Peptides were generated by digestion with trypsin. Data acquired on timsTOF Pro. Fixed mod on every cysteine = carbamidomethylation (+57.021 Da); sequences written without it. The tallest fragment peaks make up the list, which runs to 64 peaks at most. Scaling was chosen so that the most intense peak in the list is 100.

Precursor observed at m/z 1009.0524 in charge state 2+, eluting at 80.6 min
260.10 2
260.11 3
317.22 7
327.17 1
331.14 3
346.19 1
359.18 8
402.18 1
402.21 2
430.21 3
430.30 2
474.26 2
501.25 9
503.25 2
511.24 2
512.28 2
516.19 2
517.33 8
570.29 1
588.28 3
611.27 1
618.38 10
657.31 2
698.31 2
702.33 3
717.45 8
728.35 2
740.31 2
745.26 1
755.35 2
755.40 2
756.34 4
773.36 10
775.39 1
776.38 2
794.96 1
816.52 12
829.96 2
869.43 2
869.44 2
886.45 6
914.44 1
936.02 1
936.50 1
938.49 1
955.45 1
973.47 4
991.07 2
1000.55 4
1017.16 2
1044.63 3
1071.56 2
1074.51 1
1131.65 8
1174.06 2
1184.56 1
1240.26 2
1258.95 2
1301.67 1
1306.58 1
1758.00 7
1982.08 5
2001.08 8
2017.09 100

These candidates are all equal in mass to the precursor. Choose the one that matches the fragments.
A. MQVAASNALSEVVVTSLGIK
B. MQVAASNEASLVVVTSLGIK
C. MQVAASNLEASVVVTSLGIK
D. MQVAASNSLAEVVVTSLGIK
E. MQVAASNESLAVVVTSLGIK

Option A, MQVAASNALSEVVVTSLGIK. Ion types: b and y; matched: 19 for A, 14 for B, 14 for C, 16 for D and 14 for E.

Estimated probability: 99%
Identified fragments: 260.11 = b2, 317.22 = y3, 359.18 = b3, 430.21 = b4, 430.30 = y4, 501.25 = b5, 517.33 = y5, 588.28 = b6, 618.38 = y6, 702.33 = b7, 717.45 = y7, 755.35 = b8-H2O, 756.34 = b8-NH3, 773.36 = b8, 816.52 = y8, 829.96 = y17++, 869.43 = b9-NH3, 886.45 = b9, 973.47 = b10, 1000.55 = precursor-NH3++, 1044.63 = y10, 1131.65 = y11, 1184.56 = b12-NH3, 1758.00 = y18, 2017.09 = precursor